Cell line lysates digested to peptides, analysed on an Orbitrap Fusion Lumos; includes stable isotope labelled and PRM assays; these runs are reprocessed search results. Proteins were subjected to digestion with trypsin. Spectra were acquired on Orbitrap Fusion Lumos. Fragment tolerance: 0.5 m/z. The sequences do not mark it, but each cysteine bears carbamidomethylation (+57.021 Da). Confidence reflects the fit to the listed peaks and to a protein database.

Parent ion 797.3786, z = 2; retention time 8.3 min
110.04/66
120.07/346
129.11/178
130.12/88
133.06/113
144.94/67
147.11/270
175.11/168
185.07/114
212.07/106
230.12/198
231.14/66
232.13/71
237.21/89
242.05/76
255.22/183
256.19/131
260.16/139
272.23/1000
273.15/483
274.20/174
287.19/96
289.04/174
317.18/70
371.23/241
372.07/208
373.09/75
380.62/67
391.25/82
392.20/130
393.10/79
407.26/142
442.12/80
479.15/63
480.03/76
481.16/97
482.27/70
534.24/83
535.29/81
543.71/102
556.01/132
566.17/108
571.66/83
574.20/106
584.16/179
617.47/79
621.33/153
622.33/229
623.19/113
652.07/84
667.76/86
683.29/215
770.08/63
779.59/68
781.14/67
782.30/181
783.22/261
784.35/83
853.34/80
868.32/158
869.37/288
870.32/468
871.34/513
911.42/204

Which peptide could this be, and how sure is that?
GACASHVSTMANFLK
Probability: 0.99
Other possibilities: none found

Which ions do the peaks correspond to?
871.34 [b9], 120.07 [F immonium], 147.11 [y1], 683.29 [b7], 911.42 [y8], 584.16 [b6], 129.11 [b2 or y1-H2O], 289.04 [b3], 407.26 [y3], 260.16 [y2], 566.17 [b6-H2O], 853.34 [b9-H2O], 110.04 [H immonium]

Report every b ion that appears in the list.
b3, b6, b7 and b9.

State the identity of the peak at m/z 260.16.
You are looking at y2 at m/z 260.16, which corresponds to the last 2 residues (LK), charge 1+.